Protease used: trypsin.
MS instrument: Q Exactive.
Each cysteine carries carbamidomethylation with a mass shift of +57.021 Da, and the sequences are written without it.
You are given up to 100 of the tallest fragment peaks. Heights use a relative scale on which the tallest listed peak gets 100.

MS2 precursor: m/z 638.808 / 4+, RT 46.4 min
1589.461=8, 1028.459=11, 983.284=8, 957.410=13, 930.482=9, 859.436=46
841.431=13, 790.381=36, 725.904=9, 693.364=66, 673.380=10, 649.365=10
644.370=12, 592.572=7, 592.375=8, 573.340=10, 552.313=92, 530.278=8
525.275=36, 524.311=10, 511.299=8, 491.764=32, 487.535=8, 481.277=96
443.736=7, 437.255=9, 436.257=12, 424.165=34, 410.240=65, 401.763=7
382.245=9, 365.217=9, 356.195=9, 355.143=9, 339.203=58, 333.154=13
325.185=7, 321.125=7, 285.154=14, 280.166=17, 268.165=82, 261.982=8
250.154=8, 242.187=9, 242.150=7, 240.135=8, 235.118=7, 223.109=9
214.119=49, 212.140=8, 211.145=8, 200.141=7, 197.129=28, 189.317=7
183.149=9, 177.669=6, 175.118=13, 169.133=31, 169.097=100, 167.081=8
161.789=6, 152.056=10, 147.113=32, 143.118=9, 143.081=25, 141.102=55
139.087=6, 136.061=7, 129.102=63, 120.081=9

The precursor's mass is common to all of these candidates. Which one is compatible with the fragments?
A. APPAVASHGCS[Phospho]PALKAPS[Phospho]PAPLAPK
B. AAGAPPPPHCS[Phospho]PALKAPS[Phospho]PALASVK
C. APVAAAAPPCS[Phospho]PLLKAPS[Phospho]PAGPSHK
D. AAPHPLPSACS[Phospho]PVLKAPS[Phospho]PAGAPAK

Final answer: C, APVAAAAPPCS[Phospho]PLLKAPS[Phospho]PAGPSHK. Matched b and y fragment ions: 3 for A, 2 for B, 12 for C and 3 for D.

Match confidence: 99%
Fragment ions:
169.097,b2
481.277,b6
552.313,b7
268.165,b3
693.364,y7
410.240,b5
129.102,y1-H2O
339.203,b4
141.102,a2
214.119,internal AAA
859.436,y9-H3PO4
525.275,y5
147.113,y1
169.133,internal PV-CO
197.129,internal PV
143.081,internal AA
285.154,internal AAAA
957.410,y9
1028.459,y10
649.365,b8
242.187,internal LK
382.245,a5
930.482,y10-H3PO4
355.143,internal PPC
183.149,internal PL-CO
211.145,internal PL
240.135,internal AAP
250.154,b3-H2O
242.150,internal VAA
200.141,internal KA